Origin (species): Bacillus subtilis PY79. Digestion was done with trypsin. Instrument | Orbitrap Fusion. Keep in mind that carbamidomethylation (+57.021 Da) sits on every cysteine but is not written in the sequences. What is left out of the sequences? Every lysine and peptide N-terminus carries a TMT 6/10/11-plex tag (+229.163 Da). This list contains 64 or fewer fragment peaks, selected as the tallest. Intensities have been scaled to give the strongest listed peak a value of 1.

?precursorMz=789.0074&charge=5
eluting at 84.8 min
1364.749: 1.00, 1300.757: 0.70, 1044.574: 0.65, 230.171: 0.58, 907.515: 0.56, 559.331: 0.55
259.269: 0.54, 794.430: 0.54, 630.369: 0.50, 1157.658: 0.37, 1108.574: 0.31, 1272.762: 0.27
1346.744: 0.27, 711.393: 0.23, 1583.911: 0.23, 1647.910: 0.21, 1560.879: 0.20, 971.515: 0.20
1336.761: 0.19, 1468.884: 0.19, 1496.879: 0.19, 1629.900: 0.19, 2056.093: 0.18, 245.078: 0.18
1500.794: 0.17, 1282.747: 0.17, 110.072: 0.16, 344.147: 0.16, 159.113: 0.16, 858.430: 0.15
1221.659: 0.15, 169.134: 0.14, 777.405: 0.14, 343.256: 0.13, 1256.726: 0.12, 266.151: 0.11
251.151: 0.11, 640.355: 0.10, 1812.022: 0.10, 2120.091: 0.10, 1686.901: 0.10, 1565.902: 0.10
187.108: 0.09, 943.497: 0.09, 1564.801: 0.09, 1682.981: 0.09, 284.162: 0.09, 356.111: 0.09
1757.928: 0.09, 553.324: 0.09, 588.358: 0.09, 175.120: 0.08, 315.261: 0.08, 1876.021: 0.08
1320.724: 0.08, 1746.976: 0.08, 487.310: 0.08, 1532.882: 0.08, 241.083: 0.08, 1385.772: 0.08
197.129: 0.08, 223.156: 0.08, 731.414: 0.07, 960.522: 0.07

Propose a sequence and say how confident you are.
{"ITDAM(+15.99)TEKPVSVEEDASVDEVLHLM(+15.99)ASHQLR": "99%"}

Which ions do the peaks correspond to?
1364.75 [b8], 1300.76 [b8-64], 1044.57 [y9-64], 230.17 [whole tag], 907.52 [y8-64], 559.33 [b3], 794.43 [y7-64], 630.37 [b4], 1157.66 [y10-64], 1108.57 [y9], 1346.74 [b8-18], 711.39 [y6], 1583.91 [b11-64], 1647.91 [b11], 1560.88 [b10], 971.52 [y8], 1336.76 [a8], 1496.88 [b10-64], 1629.90 [b11-18], 2056.09 [b15-64], 1500.79 [y13-64], 110.07 [immonium H], 344.15 [int VDE], 858.43 [y7], 1221.66 [y10], 777.41 [b5], 343.26 [b1], 1256.73 [y11-64], 266.15 [int PVS-18], 640.36 [y5], 1812.02 [b13-64], 2120.09 [b15], 1686.90 [y15-64], 943.50 [b7-64], 1564.80 [y13], 1682.98 [b12-64], 284.16 [int PVS], 1757.93 [y16-64], 553.32 [y4], 588.36 [int TEK], 175.12 [y1], 315.26 [a1], 1876.02 [b13], 1320.72 [y11], 1746.98 [b12], 1532.88 [a10], 1385.77 [y12-64], 731.41 [b9^2+]

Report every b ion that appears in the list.
b1, b3, b4, b5, b8, b9, b10, b11, b12, b13 and b15.

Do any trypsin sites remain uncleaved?
No.

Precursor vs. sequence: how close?
The expected m/z is 789.0065, making the error +1.1 ppm.